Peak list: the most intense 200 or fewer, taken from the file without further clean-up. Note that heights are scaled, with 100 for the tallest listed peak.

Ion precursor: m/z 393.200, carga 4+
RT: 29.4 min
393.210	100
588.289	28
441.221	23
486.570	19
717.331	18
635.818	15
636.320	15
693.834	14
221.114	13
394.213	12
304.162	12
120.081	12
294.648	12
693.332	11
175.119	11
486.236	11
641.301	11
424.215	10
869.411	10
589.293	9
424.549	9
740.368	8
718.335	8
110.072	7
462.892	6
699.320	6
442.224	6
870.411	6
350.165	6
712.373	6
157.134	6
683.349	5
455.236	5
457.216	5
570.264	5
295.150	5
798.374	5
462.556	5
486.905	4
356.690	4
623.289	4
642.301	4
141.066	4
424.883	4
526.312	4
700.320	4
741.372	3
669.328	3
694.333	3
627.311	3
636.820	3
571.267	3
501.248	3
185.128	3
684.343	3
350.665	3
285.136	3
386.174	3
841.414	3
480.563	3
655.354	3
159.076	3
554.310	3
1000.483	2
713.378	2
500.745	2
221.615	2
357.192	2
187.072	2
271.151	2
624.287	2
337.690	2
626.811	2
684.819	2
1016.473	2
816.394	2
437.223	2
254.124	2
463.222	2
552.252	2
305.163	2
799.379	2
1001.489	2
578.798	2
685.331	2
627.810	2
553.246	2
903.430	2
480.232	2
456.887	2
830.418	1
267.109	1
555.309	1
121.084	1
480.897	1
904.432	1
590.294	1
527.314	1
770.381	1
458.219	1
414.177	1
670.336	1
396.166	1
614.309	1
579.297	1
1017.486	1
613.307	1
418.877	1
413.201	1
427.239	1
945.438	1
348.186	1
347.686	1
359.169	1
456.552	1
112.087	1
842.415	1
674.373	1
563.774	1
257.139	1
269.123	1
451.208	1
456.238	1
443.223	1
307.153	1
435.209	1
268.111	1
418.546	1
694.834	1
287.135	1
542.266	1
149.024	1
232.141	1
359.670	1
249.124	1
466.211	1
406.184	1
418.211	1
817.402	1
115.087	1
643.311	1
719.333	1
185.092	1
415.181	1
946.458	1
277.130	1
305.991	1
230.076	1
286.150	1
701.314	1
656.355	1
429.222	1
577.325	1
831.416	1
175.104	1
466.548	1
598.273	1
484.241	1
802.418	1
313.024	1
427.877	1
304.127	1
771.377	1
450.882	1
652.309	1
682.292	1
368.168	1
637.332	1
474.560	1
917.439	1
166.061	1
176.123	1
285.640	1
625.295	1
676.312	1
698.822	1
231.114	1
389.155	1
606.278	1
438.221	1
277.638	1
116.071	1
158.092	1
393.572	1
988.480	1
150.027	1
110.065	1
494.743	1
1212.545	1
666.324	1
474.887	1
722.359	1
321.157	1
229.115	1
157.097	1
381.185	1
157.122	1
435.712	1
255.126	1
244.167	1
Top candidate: IADNRPSVEFHER 99%
Mods: none | Formula: C67H104N22O22 | Explained intensity: 57% | From protein: WW domain-binding protein 4 (WBP4, O75554) | Species: Homo sapiens | Observed mass: 1568.771 Da | Residues whose order the peaks leave open: none
Peak annotations:
m/z 110.07: immonium H
m/z 112.09: immonium R-17
m/z 120.08: immonium F
m/z 121.08: immonium F M+1
m/z 157.10: internal PS-28
m/z 157.13: a2
m/z 158.09: y1-17
m/z 159.08: internal AD-28
m/z 175.12: y1
m/z 176.12: y1 M+1
m/z 185.09: internal PS
m/z 185.13: b2
m/z 187.07: internal AD
m/z 221.11: y3^2+
m/z 221.62: y3^2+ M+1
m/z 230.08: internal DN
m/z 257.14: internal FH-28
m/z 267.11: internal HE
m/z 271.15: internal NR
m/z 285.14: internal FH
m/z 286.15: y2-18
m/z 287.14: y2-17
m/z 294.65: y4^2+
m/z 295.15: y4^2+ M+1
m/z 304.16: y2
m/z 305.16: y2 M+1
m/z 350.17: y5-18^2+
m/z 350.67: y5-18^2+ M+1
m/z 359.17: y5^2+
m/z 359.67: y5^2+ M+1
m/z 396.17: internal EFH-18
m/z 413.20: internal PSVE
m/z 414.18: internal EFH
m/z 415.18: internal EFH M+1
m/z 424.22: y10^3+
m/z 424.55: y10^3+ M+1
m/z 424.88: y10^3+ M+2
m/z 441.22: y3
m/z 442.22: y3 M+1
m/z 455.24: internal NRPS
m/z 456.24: internal NRPS M+1
m/z 457.22: internal ADNR
m/z 458.22: internal ADNR M+1
m/z 462.56: y11^3+
m/z 462.89: y11^3+ M+1
m/z 463.22: internal SVEF
m/z 486.24: y12^3+
m/z 486.57: y12^3+ M+1
m/z 486.91: y12^3+ M+2
m/z 500.75: y8^2+
m/z 501.25: y8^2+ M+1
m/z 578.80: y9^2+
m/z 579.30: y9^2+ M+1
m/z 588.29: y4
m/z 589.29: y4 M+1
m/z 590.29: y4 M+2
m/z 626.81: y10-18^2+
m/z 627.31: y10-17^2+
m/z 627.81: y10-17^2+ M+1
m/z 635.82: y10^2+
m/z 636.32: y10^2+ M+1
m/z 636.82: y10^2+ M+2
m/z 684.82: y11-17^2+
m/z 693.33: y11^2+
m/z 693.83: y11^2+ M+1
m/z 694.33: y11^2+ M+2
m/z 694.83: y11^2+ M+3
m/z 699.32: y5-18
m/z 700.32: y5-18 M+1
m/z 717.33: y5
m/z 718.34: y5 M+1
m/z 719.33: y5 M+2
m/z 816.39: y6
m/z 817.40: y6 M+1
m/z 903.43: y7
m/z 904.43: y7 M+1
m/z 1000.48: y8
m/z 1001.49: y8 M+1

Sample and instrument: Organism of origin: Homo sapiens. Fragmentation method: HCD.